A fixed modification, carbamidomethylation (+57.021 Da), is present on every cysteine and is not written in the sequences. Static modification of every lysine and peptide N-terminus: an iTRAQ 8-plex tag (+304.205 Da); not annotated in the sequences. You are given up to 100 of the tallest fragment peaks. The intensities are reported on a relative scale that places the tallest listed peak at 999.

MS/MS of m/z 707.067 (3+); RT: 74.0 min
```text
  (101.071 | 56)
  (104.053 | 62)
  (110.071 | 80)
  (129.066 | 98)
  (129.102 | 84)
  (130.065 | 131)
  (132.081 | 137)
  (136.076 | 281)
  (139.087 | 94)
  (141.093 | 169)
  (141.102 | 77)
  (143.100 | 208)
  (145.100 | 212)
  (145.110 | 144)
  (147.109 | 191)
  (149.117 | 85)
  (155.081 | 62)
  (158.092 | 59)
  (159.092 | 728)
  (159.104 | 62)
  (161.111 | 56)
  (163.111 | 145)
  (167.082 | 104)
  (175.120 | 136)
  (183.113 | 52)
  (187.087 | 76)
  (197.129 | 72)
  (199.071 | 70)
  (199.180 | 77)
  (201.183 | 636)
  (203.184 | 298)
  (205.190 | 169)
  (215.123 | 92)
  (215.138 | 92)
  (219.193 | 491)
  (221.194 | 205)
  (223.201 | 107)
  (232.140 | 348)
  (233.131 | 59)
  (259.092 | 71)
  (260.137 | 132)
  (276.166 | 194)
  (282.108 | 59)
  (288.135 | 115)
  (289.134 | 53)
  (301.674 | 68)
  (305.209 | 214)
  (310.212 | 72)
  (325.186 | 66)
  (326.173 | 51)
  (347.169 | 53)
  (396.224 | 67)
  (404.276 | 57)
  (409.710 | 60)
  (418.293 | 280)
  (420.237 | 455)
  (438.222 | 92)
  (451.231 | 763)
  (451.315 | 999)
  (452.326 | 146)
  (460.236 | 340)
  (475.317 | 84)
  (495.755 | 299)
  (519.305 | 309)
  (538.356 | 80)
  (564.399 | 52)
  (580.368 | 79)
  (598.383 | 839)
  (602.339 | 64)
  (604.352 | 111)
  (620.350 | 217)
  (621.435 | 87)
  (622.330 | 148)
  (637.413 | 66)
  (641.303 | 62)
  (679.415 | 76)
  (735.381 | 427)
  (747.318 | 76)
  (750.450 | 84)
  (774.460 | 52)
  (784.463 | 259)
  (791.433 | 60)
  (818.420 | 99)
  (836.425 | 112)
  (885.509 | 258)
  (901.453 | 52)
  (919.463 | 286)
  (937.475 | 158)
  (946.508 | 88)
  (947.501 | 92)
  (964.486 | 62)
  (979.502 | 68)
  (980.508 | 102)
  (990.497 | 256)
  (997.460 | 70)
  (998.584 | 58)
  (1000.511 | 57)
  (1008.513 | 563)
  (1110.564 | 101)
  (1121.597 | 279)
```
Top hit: DVTDTTALITWFK
Conf.: very high
Modifications: only the fixed ones
Monoisotopic mass: 2118.1822 Da
Bonds covered: 12 of 12
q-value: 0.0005
Protein match: Tenascin (TNC, P24821)
Position in protein: 813-825
Taxon: Homo sapiens
Precursor neutral mass: 2118.179 Da
Order not fixed by the main ion series: none
Labelled peaks:
* 451.315 = y1
* 598.383 = y2
* 784.463 = y3
* 885.509 = y4
* 998.584 = y5
* 420.237 = b1
* 519.305 = b2
* 620.350 = b3
* 735.381 = b4
* 836.425 = b5
* 937.475 = b6
* 1008.513 = b7
* 1121.597 = b8
* 602.339 = b3-H2O
* 818.420 = b5-H2O
* 919.463 = b6-H2O
* 990.497 = b7-H2O
* 980.508 = a7
* 159.092 = Imm-W
* 305.209 = intact tag

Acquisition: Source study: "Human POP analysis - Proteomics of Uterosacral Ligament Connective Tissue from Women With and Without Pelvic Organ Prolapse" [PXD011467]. Source species: Homo sapiens. Sample details: material: uterosacral ligament connective tissue. Proteolysis was carried out with trypsin. Instrument | Q Exactive.